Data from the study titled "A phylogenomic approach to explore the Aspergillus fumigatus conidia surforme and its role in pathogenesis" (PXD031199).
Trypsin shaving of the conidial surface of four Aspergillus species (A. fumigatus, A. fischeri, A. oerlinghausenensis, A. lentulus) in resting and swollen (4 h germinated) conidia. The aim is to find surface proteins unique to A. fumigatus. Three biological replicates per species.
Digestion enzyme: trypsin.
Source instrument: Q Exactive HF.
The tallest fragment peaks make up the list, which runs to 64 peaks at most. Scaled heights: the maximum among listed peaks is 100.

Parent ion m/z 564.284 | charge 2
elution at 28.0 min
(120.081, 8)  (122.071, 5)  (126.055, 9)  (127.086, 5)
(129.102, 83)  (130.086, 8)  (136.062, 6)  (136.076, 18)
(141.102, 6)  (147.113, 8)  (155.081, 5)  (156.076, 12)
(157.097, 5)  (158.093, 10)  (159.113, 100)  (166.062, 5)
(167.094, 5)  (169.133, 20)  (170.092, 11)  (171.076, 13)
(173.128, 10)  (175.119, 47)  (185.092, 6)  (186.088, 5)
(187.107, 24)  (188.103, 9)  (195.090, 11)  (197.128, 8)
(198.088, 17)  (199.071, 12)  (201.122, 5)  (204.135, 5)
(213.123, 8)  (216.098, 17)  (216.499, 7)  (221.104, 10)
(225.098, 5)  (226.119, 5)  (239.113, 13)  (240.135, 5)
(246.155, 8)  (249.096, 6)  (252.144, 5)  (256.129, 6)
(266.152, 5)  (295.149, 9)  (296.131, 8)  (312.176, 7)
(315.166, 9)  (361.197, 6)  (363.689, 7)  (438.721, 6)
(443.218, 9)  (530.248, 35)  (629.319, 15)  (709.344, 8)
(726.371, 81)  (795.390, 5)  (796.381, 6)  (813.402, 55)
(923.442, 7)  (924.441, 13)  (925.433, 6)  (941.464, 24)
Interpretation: SVQSPVSMHR (99%)
Modifications: none | Elemental formula: C46H78N16O15S | Theoretical neutral mass: 1126.5553 Da | Intensity explained: 60% | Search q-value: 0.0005 | Precursor neutral mass: 1126.553 Da
Interpreted peaks: 157.097 = internal SP-CO; 158.093 = y1-NH3; 159.113 = a2; 169.133 = internal PV-CO; 175.119 = y1; 185.092 = internal SP; 187.107 = b2; 188.103 = internal QS-CO; 197.128 = internal PV; 198.088 = internal QS-H2O; 216.098 = internal QS; 295.149 = y2-NH3; 312.176 = y2; 315.166 = b3; 363.689 = y6²⁺; 443.218 = y3; 530.248 = y4; 629.319 = y5; 709.344 = y6-NH3; 726.371 = y6; 795.390 = y7-H2O; 796.381 = y7-NH3; 813.402 = y7; 924.441 = y8-NH3; 941.464 = y8